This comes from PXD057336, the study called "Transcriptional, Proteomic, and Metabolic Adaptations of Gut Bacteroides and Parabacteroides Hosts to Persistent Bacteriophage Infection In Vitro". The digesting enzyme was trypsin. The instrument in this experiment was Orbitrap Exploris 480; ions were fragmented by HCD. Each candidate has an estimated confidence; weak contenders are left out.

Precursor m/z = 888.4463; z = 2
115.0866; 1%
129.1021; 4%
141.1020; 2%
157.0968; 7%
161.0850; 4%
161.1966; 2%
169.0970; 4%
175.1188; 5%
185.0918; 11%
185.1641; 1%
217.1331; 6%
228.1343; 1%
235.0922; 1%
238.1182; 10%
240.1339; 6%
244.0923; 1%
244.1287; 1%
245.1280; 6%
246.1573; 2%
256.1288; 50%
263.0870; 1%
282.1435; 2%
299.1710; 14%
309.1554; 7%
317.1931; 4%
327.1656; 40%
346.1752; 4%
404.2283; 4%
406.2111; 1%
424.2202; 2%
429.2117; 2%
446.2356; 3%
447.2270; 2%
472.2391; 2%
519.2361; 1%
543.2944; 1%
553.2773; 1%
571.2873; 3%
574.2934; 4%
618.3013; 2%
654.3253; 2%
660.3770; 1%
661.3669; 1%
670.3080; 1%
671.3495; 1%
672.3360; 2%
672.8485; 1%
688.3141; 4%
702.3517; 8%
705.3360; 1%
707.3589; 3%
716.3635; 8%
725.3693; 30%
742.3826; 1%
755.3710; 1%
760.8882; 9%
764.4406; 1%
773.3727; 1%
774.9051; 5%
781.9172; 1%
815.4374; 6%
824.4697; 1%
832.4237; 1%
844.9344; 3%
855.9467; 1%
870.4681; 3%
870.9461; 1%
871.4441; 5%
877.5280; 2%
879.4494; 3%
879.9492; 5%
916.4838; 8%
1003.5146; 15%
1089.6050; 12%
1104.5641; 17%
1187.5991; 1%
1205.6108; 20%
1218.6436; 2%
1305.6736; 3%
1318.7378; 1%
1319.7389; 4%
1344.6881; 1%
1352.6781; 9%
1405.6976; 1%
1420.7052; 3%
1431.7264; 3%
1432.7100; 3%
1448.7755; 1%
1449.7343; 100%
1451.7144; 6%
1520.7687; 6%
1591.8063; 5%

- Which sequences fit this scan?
  #1 SPAAPFTTSTLQQEAAR (confidence 0.99)

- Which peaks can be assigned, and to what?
  int PA-CO = 141.10, a2 = 157.10, int PA = 169.10, y1 = 175.12, b2 = 185.09, int PF-CO = 217.13, a3 = 228.13, b3-H2O = 238.12, int PAA = 240.13, int PF = 245.13, y2 = 246.16, b3 = 256.13, a4 = 299.17, b4-H2O = 309.16, y3 = 317.19, b4 = 327.17, int PFT = 346.18, b5-H2O = 406.21, b5 = 424.22, y4-NH3 = 429.21, y4 = 446.24, int PFTT = 447.23, a6 = 543.29, b6-H2O = 553.28, b6 = 571.29, y5 = 574.29, b7-H2O = 654.33, b7 = 672.34, y6 = 702.35, y13-H2O^2 = 716.36, y13^2 = 725.37, b8-H2O = 755.37, y14^2 = 760.89, y7 = 815.44, y16^2 = 844.93, precursor-H2O^2 = 879.45, precursor-H2O^2 isotope = 879.95, y8 = 916.48, y9 = 1003.51, y10 = 1104.56, y11-H2O = 1187.60, y11 = 1205.61, y12 = 1352.68, y13-H2O = 1431.73, y13-NH3 = 1432.71, y13 = 1449.73, y14 = 1520.77, y15 = 1591.81

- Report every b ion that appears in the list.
  b2, b3, b4, b5, b6 and b7.

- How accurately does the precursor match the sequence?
  The expected m/z is 888.4498, making the error -3.9 ppm.

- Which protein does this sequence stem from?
  DNA topoisomerase 1 (topA, A0A139L1X4, Bacteroides intestinalis), residues 258 to 274.

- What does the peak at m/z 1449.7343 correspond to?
  m/z 1449.7343 is labelled y13, which refers to the last 13 residues (PFTTSTLQQEAAR), charge 1+.